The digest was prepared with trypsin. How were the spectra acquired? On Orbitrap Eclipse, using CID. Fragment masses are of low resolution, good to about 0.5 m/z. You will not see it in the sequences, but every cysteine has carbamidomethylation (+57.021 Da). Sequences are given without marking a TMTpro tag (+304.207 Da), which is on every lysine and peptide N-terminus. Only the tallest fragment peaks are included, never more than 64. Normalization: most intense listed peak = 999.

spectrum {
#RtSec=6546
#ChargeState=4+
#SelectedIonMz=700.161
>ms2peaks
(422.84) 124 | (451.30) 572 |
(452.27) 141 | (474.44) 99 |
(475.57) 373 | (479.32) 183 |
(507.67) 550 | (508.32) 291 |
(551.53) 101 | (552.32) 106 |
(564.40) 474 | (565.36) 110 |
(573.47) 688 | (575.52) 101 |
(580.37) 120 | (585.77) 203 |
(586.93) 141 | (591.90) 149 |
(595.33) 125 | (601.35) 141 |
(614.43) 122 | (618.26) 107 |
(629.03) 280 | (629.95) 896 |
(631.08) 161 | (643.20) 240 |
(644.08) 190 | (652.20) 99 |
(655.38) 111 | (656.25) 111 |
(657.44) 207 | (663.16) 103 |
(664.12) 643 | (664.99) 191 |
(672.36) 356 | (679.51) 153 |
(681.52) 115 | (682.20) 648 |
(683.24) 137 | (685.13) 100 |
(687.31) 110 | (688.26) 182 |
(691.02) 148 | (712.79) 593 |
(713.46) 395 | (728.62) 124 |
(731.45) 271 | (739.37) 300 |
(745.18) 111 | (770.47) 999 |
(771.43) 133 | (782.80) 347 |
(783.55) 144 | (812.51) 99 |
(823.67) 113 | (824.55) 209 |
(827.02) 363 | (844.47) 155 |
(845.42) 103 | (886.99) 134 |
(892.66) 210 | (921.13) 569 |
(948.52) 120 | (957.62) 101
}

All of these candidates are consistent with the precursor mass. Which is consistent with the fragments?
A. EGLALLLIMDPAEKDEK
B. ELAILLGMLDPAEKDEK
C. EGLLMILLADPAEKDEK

Candidate B, ELAILLGMLDPAEKDEK. Matched b and y ions stand at 10 for A, 19 for B and 9 for C.

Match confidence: 0.99
Peaks accounted for: y1 451.30; y2 580.37; y8++ 770.47; y9++ 827.02; y10++ 892.66; y11++ 921.13; b3 618.26; b4 731.45; b5 844.47; b6 957.62; b8++ 573.47; b9++ 629.95; b8-H2O++ or y4++ 564.40; y1 isotope 452.27; b5 isotope 845.42